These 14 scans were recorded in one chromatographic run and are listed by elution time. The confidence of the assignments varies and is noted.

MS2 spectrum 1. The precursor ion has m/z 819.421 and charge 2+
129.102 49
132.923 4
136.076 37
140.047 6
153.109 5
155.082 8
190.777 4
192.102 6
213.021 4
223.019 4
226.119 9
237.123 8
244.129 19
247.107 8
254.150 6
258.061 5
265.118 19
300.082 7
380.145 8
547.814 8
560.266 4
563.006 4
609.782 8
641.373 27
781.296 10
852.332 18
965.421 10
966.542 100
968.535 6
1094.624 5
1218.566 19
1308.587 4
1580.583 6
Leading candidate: YTYDKPVEGPVNVR at M+1
Chance of being right: 0.90
Identified fragments:
136.076 immonium Y
155.082 int GP
237.123 a2
244.129 int DK
247.107 b2-18
254.150 int GPV
265.118 b2
380.145 int TYD
547.814 y10^2+
641.373 y6
966.542 y9
1094.624 y10

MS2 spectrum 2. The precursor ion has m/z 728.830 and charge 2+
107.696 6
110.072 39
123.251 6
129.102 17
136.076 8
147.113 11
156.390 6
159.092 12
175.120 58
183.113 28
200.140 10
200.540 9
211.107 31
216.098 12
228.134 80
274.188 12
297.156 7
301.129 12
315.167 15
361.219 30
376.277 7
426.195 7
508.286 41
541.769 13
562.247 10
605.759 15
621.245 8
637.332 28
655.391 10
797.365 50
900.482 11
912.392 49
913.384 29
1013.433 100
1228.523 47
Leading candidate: LNSQTDC(+57.02)EFSVR at M+1
Chance of being right: 0.99
Identified fragments:
175.120 y1
200.140 a2
211.107 b2-17
216.098 int SQ
228.134 b2
274.188 y2
297.156 b3-18
315.167 b3
361.219 y3
426.195 b4-17
508.286 y4
562.247 y9-18^2+
605.759 y10-18^2+
637.332 y5
797.365 y6
912.392 y7
1013.433 y8
1228.523 y10

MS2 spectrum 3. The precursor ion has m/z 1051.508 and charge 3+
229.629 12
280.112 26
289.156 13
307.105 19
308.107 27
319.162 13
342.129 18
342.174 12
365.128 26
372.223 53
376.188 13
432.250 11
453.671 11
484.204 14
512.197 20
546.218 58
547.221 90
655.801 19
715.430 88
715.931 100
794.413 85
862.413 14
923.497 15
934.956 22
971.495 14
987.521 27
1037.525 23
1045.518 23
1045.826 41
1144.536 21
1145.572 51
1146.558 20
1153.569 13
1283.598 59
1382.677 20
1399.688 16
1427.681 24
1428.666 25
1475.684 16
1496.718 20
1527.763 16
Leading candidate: C(+57.02)FGFITFRDPSVVQNVMDDKPHQLDGK at M+2
Chance of being right: 0.60
Competing matches: C(+57.02)FGFITFRDPSVVQ(+0.98)NVMDDKPHQLDGK at M+1, probability 0.20; C(+57.02)FGFITFRDPSVVQN(+0.98)VMDDKPHQLDGK at M+1, probability 0.10
The 1 Da shift has two readings: isotope or deamidation.
Identified fragments (first sequence):
280.112 a2
308.107 b2
319.162 y3
365.128 b3
432.250 y4
484.204 a4
512.197 b4
655.801 b11-18^2+
794.413 y7
1144.536 b9
1283.598 y11
1382.677 y12
1399.688 a12
1427.681 b12
1496.718 y13

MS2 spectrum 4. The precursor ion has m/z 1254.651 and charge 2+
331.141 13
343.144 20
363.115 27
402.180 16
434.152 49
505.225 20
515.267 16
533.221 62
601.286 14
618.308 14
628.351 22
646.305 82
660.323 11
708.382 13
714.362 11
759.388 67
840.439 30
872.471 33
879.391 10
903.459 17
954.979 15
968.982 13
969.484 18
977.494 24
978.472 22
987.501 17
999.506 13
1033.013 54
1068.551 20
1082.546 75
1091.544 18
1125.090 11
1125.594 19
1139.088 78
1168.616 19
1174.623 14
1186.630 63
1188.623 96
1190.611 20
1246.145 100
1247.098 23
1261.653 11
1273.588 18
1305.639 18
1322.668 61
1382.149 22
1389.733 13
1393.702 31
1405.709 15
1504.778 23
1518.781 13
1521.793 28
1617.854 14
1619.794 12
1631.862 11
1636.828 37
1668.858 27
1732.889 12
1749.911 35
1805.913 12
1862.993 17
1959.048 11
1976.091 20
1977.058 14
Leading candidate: MAC(+57.02)AVLLLDKAPTFHHMQVLVN
Chance of being right: 0.99
Identified fragments:
331.141 int C(+57.02)AV
363.115 b3
402.180 int AC(+57.02)AV
434.152 b4
505.225 a5
533.221 b5
618.308 a6
646.305 b6
759.388 b7
840.439 y7
872.471 b8
903.459 b16^2+
968.982 b17^2+
969.484 b9-18
977.494 y8
987.501 b9
1033.013 b18^2+
1082.546 b19^2+
1139.088 b20^2+
1168.616 b11-18
1186.630 b11
1188.623 b21^2+
1246.145 precursor-17^2+
1305.639 y11-17
1322.668 y11
1393.702 y12
1504.778 y13-17
1521.793 y13
1619.794 y14-17
1636.828 y14
1668.858 b15
1732.889 y15-17
1749.911 y15
1805.913 b16
1862.993 y16
1959.048 y17-17
1976.091 y17

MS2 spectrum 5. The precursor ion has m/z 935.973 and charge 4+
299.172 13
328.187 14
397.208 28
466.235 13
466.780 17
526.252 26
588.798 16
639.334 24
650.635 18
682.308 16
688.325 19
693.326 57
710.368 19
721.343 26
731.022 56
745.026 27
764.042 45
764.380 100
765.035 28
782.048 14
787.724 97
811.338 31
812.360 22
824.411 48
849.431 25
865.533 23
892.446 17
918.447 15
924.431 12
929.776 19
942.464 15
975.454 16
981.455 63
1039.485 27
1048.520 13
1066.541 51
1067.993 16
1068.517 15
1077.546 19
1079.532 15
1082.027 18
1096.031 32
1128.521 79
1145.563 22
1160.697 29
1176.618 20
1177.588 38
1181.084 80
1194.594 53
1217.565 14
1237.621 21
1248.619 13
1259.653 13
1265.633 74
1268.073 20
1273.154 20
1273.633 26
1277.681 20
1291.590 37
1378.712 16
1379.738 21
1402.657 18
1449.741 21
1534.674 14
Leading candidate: KHEAFESDLAAHQDRVDQIVAIAQELNALEYSK at M+2
Chance of being right: 0.90
Identified fragments:
299.172 int LNA
397.208 y3
466.235 b4
526.252 y4
588.798 y10-18^2+
639.334 y5
650.635 b17^3+
693.326 b18^3+
710.368 y6
731.022 b19^3+
764.042 b20^3+
764.380 b20^3+ M+1
787.724 b21^3+
812.360 b7-17
824.411 y7
975.454 b17^2+
1039.485 b18^2+
1048.520 y9-18
1066.541 y9
1096.031 b19^2+
1128.521 b10
1145.563 b20^2+
1177.588 y10-17
1181.084 b21^2+
1194.594 y10
1237.621 b22^2+
1248.619 y11-17
1265.633 y11
1273.154 b23^2+
1378.712 y12
1449.741 y13

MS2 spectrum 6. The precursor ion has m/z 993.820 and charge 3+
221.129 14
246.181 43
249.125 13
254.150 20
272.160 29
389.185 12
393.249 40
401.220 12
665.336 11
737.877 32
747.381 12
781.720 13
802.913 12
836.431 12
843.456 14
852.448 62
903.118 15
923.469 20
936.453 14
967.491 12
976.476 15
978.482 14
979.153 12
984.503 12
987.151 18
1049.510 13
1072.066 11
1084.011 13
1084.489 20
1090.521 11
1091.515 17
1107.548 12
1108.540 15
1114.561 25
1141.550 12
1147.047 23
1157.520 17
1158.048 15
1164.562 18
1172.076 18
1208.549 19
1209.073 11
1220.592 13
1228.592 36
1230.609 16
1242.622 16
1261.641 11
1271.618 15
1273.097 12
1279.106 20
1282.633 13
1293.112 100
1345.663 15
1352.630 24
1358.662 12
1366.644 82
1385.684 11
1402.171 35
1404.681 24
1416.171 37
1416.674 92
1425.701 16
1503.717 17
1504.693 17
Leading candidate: GLTFTDDLERPEEQRFNMLYEFVK at M+2
Chance of being right: 0.90
Identified fragments:
221.129 int TF-28
246.181 y2
249.125 int TF
254.150 b3-18
272.160 b3
393.249 y3
401.220 b4-18
665.336 y10-17^2+
737.877 y11^2+
936.453 y22^3+
984.503 y15-18^2+
987.151 precursor-18^3+
1049.510 y16-17^2+
1090.521 b18^2+
1114.561 y17^2+
1147.047 b19^2+
1172.076 y18^2+
1220.592 y19-18^2+
1228.592 b20^2+
1271.618 y20-17^2+
1293.112 b21^2+
1366.644 b22^2+
1416.171 b23^2+
1416.674 b23^2+ M+1
1503.717 b13

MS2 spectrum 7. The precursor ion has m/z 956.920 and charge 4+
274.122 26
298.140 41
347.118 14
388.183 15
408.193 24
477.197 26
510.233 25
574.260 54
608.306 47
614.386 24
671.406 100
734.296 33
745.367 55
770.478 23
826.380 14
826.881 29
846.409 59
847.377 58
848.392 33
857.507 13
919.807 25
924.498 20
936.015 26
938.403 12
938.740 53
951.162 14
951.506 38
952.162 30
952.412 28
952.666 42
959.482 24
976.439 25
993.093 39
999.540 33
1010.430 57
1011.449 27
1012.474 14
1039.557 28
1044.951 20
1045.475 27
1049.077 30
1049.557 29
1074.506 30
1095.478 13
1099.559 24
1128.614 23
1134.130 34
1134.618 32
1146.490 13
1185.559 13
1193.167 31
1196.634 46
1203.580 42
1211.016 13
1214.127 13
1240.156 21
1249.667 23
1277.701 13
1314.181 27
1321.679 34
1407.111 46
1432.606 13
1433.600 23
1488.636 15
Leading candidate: SGDKWC(+57.02)IYPTYDFTHC(+57.02)LC(+57.02)DSIEDITHSLC(+57.02)TK at M+2
Chance of being right: 0.99
Identified fragments:
388.183 b4
408.193 y3
477.197 int PTYD
574.260 b5
608.306 y5
734.296 b6
745.367 y6
846.409 y7
847.377 b7
938.403 y23^3+
938.740 y23^3+ M+1
952.162 precursor-17^4+
952.412 precursor-17^4+ M+1
952.666 precursor-17^4+ M+2
959.482 y8
976.439 y16^2+
993.093 b24^3+
1010.430 b8
1044.951 y17^2+
1074.506 y9
1095.478 y18^2+
1185.559 y10-18
1203.580 y10
1407.111 y23^2+
1432.606 b23^2+
1488.636 y24^2+

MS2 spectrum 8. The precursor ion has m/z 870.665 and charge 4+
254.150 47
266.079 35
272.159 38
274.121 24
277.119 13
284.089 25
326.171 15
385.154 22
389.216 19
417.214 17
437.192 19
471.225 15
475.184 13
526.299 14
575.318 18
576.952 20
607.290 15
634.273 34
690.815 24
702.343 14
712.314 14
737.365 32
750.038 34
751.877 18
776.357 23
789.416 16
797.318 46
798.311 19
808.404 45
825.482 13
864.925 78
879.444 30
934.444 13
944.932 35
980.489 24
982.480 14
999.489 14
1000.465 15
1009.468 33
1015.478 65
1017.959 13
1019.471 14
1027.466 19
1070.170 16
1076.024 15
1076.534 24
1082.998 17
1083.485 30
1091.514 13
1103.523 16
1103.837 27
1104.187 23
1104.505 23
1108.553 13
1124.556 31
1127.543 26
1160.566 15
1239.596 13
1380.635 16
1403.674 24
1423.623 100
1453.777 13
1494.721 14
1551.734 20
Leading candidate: VATYPFDDHNAPPFELIKPFC(+57.02)DDVDEWLK at M+1
Chance of being right: 0.85
Competing matches: anything else, probability 0.15
Identified fragments:
254.150 b3-18
272.159 b3
417.214 b4-18
471.225 int PPFE
475.184 int PFDD
575.318 y4
712.314 y11^2+
750.038 y18^3+
776.357 y12^2+
789.416 y6
1015.478 y25^3+
1019.471 y8
1076.024 y17^2+
1076.534 y17^2+ M+1
1103.523 y27^3+
1124.556 y18^2+
1423.623 y11
1551.734 y12

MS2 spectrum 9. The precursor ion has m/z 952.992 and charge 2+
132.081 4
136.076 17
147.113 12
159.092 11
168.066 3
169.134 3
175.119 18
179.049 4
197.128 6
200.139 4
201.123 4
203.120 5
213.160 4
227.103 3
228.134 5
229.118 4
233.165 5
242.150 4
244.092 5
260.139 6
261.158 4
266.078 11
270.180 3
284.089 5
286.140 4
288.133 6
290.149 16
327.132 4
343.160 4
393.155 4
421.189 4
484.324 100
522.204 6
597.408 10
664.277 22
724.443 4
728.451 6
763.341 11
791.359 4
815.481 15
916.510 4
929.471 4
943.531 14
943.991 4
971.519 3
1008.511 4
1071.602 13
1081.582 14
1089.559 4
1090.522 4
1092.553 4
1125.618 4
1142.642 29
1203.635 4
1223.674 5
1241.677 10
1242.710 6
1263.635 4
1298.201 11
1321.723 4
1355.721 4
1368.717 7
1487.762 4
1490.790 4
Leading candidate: (+43.01)-VFMNEVAQQSMIPVIR
Chance of being right: 0.90
Identified fragments:
169.134 int PV-28
175.119 y1
197.128 int PV
201.123 int EV-28
213.160 int VI
229.118 int EV
244.092 int NE
290.149 b2
343.160 int NEV
421.189 b3
484.324 y4
522.204 int FMNE
597.408 y5
664.277 b5
728.451 y6
763.341 b6
815.481 y7
943.531 y8
943.991 precursor-18^2+
1071.602 y9
1125.618 y10-17
1142.642 y10
1223.674 y11-18

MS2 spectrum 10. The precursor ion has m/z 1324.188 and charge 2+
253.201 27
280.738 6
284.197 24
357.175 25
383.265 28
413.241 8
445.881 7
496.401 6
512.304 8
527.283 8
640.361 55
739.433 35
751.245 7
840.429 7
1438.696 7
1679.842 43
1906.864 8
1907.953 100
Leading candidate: AVLVEQVPMPQFC(+57.02)LADTMLGLVSK at M+1
Chance of being right: 0.90
Identified fragments:
284.197 b3
357.175 int VEQ
383.265 b4
512.304 b5
640.361 b6
739.433 b7
840.429 y15^2+
1679.842 y15
1907.953 y17

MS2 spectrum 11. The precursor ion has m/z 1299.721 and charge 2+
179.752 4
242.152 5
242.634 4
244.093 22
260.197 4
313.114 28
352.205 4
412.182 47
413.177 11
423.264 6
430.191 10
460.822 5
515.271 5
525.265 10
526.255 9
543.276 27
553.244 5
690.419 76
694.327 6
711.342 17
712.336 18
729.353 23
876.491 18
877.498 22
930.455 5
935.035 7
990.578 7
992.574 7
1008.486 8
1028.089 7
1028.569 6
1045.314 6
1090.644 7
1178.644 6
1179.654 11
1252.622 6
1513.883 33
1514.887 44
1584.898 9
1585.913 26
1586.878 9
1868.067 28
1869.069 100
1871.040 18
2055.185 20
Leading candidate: NESVLWPSVAPQSLVLWPGLYLK at M+2
Chance of being right: 0.90
Identified fragments:
244.093 b2
260.197 y2
313.114 b3-18
412.182 b4-18
423.264 y3
430.191 b4
525.265 b5-18
526.255 b5-17
543.276 b5
690.419 y6
711.342 b6-18
712.336 b6-17
729.353 b6
876.491 y7
877.498 y16-17^2+
1513.883 y13
1514.887 y13 M+1
1584.898 y14
1585.913 y14 M+1
1868.067 y17
1869.069 y17 M+1

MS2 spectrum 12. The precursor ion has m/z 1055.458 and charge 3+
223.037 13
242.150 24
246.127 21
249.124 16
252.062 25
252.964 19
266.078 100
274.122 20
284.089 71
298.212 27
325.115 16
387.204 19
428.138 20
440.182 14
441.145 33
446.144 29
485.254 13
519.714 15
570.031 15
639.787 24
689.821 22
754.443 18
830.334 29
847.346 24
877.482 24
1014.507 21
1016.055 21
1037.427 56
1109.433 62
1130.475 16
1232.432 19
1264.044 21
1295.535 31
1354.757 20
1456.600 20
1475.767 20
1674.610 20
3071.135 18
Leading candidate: C(+57.02)LIDGADEYLQVLSMC(+57.02)SVMMQQFC(+57.02)HAG at M+1
Chance of being right: 0.60
Competing matches: anything else, probability 0.40
Identified fragments:
246.127 a2
274.122 b2
387.204 b3
847.346 y7
1037.427 b9
1109.433 y9
1295.535 y11

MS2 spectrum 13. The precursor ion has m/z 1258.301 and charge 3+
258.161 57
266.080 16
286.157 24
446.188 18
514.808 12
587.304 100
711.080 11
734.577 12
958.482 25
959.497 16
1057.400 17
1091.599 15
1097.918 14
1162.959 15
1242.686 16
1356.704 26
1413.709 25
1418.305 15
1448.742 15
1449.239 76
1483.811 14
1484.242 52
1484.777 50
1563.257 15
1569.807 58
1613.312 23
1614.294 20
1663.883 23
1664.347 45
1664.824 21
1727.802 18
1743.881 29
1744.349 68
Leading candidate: WVC(+57.02)TSGLAADLEATDEIAREVLEGIISQGVPDEVK at M+2
Chance of being right: 0.55
Competing matches: anything else, probability 0.45
Identified fragments:
258.161 a2
286.157 b2
446.188 b3
587.304 y5
958.482 y9
1448.742 y27^2+
1449.239 y27^2+ M+1
1483.811 y14
1484.242 y28^2+

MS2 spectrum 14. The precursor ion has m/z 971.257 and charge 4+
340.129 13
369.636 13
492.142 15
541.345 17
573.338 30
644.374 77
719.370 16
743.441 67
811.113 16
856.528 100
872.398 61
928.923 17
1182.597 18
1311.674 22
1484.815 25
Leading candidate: FDFTFGKDTAEGVAQELVSAGLIDGQDLVIVAANLQK at M+2
Chance of being right: 0.55
Competing matches: anything else, probability 0.45
Identified fragments:
573.338 y5
644.374 y6
743.441 y7
856.528 y8
872.398 b16^2+

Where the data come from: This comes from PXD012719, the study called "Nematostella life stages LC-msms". The analysed material came from Nematostella vectensis. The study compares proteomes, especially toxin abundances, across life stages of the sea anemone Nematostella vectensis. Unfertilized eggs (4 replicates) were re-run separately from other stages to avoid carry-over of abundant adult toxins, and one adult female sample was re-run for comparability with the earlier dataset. Proteins were subjected to digestion with trypsin. Acquisition details: instrument Q Exactive, fragmentation HCD.